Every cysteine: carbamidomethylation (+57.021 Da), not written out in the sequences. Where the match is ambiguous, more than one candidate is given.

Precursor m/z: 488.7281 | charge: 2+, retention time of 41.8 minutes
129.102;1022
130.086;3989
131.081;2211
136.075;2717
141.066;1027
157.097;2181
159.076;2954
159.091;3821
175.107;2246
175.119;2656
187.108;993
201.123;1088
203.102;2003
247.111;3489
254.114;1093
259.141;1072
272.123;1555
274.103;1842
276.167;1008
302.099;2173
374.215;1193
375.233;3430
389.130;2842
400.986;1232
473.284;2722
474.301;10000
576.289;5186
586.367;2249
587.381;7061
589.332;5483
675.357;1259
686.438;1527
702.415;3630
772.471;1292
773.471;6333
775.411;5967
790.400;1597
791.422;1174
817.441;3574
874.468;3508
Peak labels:
m/z 159.076: a2
m/z 159.091: imm W
m/z 175.119: y1
m/z 274.103: a3
m/z 302.099: b3
m/z 576.289: y5
m/z 675.357: y6
Candidate: ADDVGGTWR
Est. probability: 98%
Theoretical neutral mass: 975.4410 Da
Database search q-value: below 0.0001
Precursor neutral mass: 975.442 Da
Order not shown by the fragments: A1-D3, G5-W8
Further peaks fit a co-eluting peptide: TGDDIVVTR (2+, m/z 488.26): y2 276.167, y3 375.233, b4 389.130, y4 474.301, y6 702.415, y7 817.441, y8 874.468

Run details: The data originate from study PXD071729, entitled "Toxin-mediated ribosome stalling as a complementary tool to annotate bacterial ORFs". Organism(s): Mycobacterium tuberculosis H37Rv. Cleaved with trypsin. Instrument = Orbitrap Eclipse.